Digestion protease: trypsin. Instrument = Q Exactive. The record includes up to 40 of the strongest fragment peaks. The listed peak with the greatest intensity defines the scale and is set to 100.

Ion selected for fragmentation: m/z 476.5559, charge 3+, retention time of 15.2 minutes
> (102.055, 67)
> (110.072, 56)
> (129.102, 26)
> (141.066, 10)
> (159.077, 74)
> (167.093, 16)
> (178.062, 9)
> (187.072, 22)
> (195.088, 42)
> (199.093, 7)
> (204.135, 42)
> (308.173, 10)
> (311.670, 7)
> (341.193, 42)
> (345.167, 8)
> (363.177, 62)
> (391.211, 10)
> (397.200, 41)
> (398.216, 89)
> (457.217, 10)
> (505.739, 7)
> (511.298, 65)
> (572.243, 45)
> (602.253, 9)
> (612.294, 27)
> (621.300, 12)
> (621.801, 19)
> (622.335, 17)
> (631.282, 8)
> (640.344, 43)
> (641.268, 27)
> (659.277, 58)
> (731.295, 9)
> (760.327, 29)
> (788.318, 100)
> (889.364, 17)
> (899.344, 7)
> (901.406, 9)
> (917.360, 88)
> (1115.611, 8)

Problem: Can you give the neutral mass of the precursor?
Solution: In daltons, 1426.646, from (m/z − 1.00728) × 3.

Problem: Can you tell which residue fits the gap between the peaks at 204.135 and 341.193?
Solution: Taking the difference yields 137.058, in agreement with histidine (H), residue mass 137.059.

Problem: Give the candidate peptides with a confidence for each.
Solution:
1. DANRDSEELGHGK | confident

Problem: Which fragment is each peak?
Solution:
* 102.055 = immonium E
* 110.072 = immonium H
* 129.102 = y1-18
* 159.077 = a2
* 167.093 = internal-GH-28
* 187.072 = b2
* 195.088 = internal-GH
* 204.135 = y2
* 308.173 = internal-LGH
* 311.670 = y6-18^2
* 341.193 = y3
* 398.216 = y4
* 457.217 = b4
* 511.298 = y5
* 572.243 = b5
* 612.294 = y11-18^2
* 621.300 = y11^2
* 622.335 = y6-18
* 631.282 = a6
* 640.344 = y6
* 659.277 = b6
* 760.327 = a7
* 788.318 = b7
* 889.364 = a8
* 899.344 = b8-18
* 917.360 = b8

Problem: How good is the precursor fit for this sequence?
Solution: +1.5 ppm, based on a calculated m/z of 476.5552.

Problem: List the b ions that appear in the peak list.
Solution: b2, b4, b5, b6, b7 and b8.